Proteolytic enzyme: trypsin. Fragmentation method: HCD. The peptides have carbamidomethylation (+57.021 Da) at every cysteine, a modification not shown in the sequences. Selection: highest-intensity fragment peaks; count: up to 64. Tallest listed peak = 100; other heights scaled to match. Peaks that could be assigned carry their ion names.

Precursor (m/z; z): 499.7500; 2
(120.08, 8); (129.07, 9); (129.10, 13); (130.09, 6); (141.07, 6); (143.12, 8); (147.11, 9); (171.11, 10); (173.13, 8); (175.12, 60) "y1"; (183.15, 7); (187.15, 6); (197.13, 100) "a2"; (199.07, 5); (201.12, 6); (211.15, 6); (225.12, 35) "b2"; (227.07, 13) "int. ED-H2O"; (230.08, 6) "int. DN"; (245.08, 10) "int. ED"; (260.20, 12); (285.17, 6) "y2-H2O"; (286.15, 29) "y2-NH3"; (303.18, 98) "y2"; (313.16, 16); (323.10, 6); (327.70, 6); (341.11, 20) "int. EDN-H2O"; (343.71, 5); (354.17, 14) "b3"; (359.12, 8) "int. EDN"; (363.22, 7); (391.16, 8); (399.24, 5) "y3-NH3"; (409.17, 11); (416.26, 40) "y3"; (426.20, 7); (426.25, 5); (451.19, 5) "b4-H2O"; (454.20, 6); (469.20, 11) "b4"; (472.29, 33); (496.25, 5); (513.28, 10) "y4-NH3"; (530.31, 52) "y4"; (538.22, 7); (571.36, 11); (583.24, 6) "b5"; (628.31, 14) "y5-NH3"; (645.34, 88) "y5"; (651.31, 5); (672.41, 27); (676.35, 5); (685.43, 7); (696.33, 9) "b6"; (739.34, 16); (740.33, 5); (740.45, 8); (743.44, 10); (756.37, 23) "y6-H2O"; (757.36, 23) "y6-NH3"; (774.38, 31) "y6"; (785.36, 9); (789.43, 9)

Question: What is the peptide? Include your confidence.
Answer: (pyro)-QLEDNIQR
Reliability: 0.99

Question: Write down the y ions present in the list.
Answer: y1, y2, y3, y4, y5 and y6.